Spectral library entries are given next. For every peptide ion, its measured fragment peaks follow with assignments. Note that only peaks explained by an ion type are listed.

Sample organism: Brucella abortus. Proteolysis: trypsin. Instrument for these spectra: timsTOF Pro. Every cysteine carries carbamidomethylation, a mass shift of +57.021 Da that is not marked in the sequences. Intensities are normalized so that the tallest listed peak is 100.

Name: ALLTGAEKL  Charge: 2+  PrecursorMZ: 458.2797
1) m/z 260.199 intensité 7 (y2)
2) m/z 298.213 intensité 16 (b3)
3) m/z 343.196 intensité 15 (int. LTGA)
4) m/z 381.248 intensité 6 (b4-H2O)
5) m/z 399.265 intensité 6 (b4)
6) m/z 460.278 intensité 8 (y4)
7) m/z 517.299 intensité 13 (y5)
8) m/z 600.339 intensité 18 (y6-H2O)
9) m/z 618.348 intensité 100 (y6)
10) m/z 713.420 intensité 16 (y7-H2O)
11) m/z 731.430 intensité 62 (y7)
Confidence in the match: 0.99

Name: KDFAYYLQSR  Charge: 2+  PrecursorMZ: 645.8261
1) m/z 374.169 intensité 2 (b3-NH3)
2) m/z 434.242 intensité 2 (a4)
3) m/z 462.234 intensité 3 (b4)
4) m/z 503.295 intensité 8 (y4)
5) m/z 572.771 intensité 2 (y9-H2O 2+)
6) m/z 636.815 intensité 3 (precursor-H2O 2+)
7) m/z 666.355 intensité 17 (y5)
8) m/z 829.416 intensité 13 (y6)
9) m/z 900.454 intensité 16 (y7)
10) m/z 1047.519 intensité 6 (y8)
11) m/z 1290.653 intensité 100 (precursor)
Confidence in the match: 0.99

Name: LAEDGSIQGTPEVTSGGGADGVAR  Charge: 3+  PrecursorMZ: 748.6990
1) m/z 227.103 intensité 6 (int. PE)
2) m/z 287.136 intensité 5 (int. QGT)
3) m/z 400.218 intensité 5 (int. IQGT)
4) m/z 402.245 intensité 8 (y4)
5) m/z 465.719 intensité 5 (y11-NH3 2+)
6) m/z 517.273 intensité 12 (y5)
7) m/z 555.241 intensité 18 (b6-H2O)
8) m/z 588.310 intensité 6 (y6)
9) m/z 636.810 intensité 14 (y14 2+)
10) m/z 645.329 intensité 22 (y7)
11) m/z 658.342 intensité 6 (a7)
12) m/z 668.325 intensité 18 (b7-H2O)
13) m/z 686.336 intensité 11 (b7)
14) m/z 702.357 intensité 41 (y8)
15) m/z 759.375 intensité 100 (y9)
16) m/z 814.394 intensité 12 (b8)
17) m/z 846.408 intensité 53 (y10)
18) m/z 853.399 intensité 8 (b9-H2O)
19) m/z 947.456 intensité 44 (y11)
20) m/z 954.451 intensité 19 (b10-H2O)
21) m/z 972.464 intensité 14 (b10)
22) m/z 1198.569 intensité 10 (b12)
Confidence in the match: 0.99